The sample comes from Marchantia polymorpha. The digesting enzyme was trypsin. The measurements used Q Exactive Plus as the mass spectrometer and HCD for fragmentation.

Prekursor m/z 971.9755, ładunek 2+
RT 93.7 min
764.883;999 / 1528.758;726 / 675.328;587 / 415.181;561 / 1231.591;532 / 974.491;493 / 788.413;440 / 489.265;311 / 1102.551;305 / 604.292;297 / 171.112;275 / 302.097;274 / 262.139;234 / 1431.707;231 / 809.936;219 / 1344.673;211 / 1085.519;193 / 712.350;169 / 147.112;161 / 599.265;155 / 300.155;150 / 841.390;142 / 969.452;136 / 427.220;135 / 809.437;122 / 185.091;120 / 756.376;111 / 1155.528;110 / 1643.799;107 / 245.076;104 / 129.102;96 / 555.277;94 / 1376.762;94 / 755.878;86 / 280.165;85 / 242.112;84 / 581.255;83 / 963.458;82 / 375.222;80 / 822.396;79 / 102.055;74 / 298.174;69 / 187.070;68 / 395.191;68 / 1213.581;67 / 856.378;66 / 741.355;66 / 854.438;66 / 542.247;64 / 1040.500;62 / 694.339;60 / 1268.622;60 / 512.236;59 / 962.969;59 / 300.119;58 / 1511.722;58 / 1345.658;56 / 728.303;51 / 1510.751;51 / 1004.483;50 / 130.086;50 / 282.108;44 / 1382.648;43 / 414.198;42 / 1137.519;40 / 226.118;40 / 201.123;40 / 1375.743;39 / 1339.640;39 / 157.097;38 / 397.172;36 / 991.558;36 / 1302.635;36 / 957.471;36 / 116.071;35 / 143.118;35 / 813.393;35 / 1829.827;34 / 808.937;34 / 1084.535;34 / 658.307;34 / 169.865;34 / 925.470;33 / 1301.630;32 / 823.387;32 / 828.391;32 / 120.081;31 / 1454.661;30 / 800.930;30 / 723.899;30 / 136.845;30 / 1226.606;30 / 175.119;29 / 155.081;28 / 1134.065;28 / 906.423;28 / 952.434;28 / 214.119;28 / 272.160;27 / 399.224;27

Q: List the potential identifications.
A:
* IGEDPSLEQWLADNLDK [very high]

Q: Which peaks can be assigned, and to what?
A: E immonium 102.055, y(1)-H2O 129.102, y(1)-NH3 130.086, a(2) 143.118, y(1) 147.112, int PS-CO 157.097, b(2) 171.112, int PS 185.091, int GE 187.070, int SL 201.123, int ED 245.076, y(2) 262.139, a(3) 272.160, int PSL-H2O 280.165, int DPS-H2O 282.108, int PSL 298.174, int DPS 300.119, b(3) 300.155, int GED 302.097, y(3) 375.222, b(4)-H2O 397.172, int LADN 414.198, b(4) 415.181, int PSLE 427.220, y(4) 489.265, b(5) 512.236, int PSLEQ 555.277, b(6)-H2O 581.255, b(6) 599.265, y(5) 604.292, y(6)-NH3 658.307, y(6) 675.328, b(7)-H2O 694.339, b(7) 712.350, int PSLEQW 741.355, y(13)-H2O^2 755.878, y(13)-NH3^2 756.376, y(13)^2 764.883, y(7) 788.413, y(14)-H2O^2 813.393, y(14)^2 822.396, b(8)-H2O 823.387, b(8) 841.390, y(16)-H2O^2 906.423, y(8)-NH3 957.471, p-H2O^2 962.969, p-NH3^2 963.458, b(9) 969.452, y(8) 974.491, y(9)-H2O 1084.535, y(9)-NH3 1085.519, y(9) 1102.551, b(10)-H2O 1137.519, b(10) 1155.528, y(10)-H2O 1213.581, y(10) 1231.591, b(11) 1268.622, b(12) 1339.640, y(11) 1344.673, y(12) 1431.707, y(13)-H2O 1510.751, y(13)-NH3 1511.722, y(13) 1528.758, y(14) 1643.799

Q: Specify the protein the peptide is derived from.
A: Xaa-Pro aminopeptidase P (AXG93_406s1470, A0A176VBA4), residues 91 to 107; it is shared, with other genes numbering 1.

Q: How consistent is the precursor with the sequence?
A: Referenced to the computed m/z of 971.9733, the error is +2.3 ppm.

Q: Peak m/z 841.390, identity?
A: m/z 841.390 = b(8); the first 8 residues (IGEDPSLE), charge 1+.